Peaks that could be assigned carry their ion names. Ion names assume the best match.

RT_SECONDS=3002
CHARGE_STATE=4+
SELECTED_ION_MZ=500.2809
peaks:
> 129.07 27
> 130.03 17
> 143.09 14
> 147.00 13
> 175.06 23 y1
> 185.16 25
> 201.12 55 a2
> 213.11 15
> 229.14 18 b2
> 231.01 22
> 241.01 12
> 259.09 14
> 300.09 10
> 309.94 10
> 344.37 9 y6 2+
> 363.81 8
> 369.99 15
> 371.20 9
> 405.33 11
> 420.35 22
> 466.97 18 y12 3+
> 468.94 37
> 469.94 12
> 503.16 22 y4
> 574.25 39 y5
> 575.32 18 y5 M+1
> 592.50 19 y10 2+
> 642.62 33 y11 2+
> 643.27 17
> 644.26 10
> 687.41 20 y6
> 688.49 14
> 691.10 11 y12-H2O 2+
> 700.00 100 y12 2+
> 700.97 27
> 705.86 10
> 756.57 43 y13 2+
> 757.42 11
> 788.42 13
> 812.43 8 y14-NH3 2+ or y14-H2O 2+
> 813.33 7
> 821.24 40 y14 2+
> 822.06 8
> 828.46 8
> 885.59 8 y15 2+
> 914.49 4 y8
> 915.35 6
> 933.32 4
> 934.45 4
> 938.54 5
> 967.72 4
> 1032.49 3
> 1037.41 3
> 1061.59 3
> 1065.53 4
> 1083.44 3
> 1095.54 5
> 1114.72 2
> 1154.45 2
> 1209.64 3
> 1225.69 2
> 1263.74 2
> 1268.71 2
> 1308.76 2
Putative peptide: VEEEINTLRQVLAAKER, high
Mods: none
Calculated monoisotopic mass: 1997.0906 Da
Share of listed intensity explained: 50%
Neutral mass: 1997.094 Da
Stretches of unproven order: V1-E2, L8-R9, Q10-V11, A14-E16

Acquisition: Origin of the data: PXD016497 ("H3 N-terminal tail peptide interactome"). The origin of the sample is Xenopus laevis. Streptavidin beads carrying biotinylated H3.3 tail peptides incubated with interphase or mitotic egg extracts, washed, on-bead trypsin/LysC digestion, C18 StageTip desalting; RSLCnano nanoLC coupled to an Orbitrap Fusion Tribrid; Sequest HF search (Proteome Discoverer). The sample: material: egg extract; extract: biotinylated H3.3 N-terminal tail peptide pull-down, streptavidin beads. Digestion of the proteins employed trypsin. Fragment ions were generated by HCD. Fragment tolerance: 0.5 m/z.